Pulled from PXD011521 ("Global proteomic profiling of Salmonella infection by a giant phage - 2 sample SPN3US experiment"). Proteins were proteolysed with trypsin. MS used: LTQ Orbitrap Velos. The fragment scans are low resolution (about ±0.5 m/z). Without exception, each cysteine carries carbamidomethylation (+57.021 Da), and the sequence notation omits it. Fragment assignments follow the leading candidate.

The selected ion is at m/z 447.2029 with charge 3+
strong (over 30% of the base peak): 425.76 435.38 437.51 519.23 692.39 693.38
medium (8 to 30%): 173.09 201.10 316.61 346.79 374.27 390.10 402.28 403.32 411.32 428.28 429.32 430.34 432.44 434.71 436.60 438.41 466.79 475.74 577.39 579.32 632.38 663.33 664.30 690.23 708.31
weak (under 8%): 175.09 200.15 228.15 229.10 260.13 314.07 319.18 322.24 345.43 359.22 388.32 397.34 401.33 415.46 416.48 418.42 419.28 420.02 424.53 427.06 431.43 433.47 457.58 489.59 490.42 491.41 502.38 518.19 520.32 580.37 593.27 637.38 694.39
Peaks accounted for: 319.18 is y3 +N[+0.9840]GK; 390.10 is y4 +A; 519.23 is y5 +E; 632.38 is y6 +I; 316.61 is y6^2+; 374.27 is y7^2+ +D; 491.41 is y9^2+ +SF; 577.39 is y11^2+ +TA; 359.22 is b4; 593.27 is b6 +SF; 708.31 is b7 +D; 411.32 is b8^2+ +I; 475.74 is b9^2+ +E; 690.23 is b7-18; 402.28 is b8-18^2+; 466.79 is b9-18^2+; 520.32 is y5 13C
Proposed sequence: GETASFDIEAN[+0.9840]GK (prob. 95%)
Molecular formula: C56H86N14O24
Explained intensity: 26%
Backbone bonds with an ion: 7 of 12
Observed mass: 1338.587 Da
Order not fixed by the main ion series: G1-E2, T3-A4, S5-F6, N11-K13